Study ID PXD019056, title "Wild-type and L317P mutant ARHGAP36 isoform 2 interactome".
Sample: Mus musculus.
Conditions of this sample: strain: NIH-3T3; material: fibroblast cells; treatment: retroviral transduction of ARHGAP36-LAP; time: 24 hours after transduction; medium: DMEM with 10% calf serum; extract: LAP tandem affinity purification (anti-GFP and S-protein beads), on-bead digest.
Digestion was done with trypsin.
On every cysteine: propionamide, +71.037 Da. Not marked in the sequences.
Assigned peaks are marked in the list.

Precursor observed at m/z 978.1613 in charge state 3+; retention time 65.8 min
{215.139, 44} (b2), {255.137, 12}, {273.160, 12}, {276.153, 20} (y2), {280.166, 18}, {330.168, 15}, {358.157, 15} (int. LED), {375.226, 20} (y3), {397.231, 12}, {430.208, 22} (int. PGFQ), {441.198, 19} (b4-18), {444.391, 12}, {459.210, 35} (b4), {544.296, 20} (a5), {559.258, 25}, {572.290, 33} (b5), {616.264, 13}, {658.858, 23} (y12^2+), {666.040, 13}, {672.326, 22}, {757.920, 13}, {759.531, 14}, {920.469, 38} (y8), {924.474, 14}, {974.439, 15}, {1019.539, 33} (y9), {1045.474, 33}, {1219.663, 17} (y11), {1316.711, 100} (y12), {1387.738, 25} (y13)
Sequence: TLEDLPGFQELCQAPSLVMDSVIVEK - probable
Modifications: only the fixed ones | Molecular formula: C129H210N30O43S2 | Calculated mass: 2931.4609 Da | Mass error: +0.4 ppm | Bond coverage: 10 of 25 | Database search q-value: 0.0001 | Protein: Proliferation marker protein Ki-67 (Mki67, E9PVX6) | Protein's organism: Mus musculus | Precursor neutral mass: 2931.462 Da | Order not shown by the fragments: T1-L2, E3-D4, P6-Q13, S16-L17, M19-I23, E25-K26